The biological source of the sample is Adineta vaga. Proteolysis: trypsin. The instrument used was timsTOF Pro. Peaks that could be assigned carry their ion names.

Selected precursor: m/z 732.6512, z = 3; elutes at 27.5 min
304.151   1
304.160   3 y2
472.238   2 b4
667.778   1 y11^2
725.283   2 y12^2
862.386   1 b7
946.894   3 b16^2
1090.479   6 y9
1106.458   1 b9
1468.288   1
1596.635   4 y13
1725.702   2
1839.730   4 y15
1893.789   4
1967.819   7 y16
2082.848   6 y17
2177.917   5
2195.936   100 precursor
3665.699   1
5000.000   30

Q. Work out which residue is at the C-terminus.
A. Arginine, written R.

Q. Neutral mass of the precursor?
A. Subtract 1.00728 from the m/z and multiply the result by 3: 2194.932 Da.

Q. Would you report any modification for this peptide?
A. Nope.

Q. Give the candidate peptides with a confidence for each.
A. LDKDQFDEDERAEADDER [99%]

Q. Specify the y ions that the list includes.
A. y2, y9, y11, y12, y13, y15, y16 and y17.

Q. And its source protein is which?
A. Leucine-rich repeat-containing protein 23 (EDS130_LOCUS7759, A0A813WNM5, Adineta ricciae), residues 301 to 318 (not unique: other genes encoding it, 1).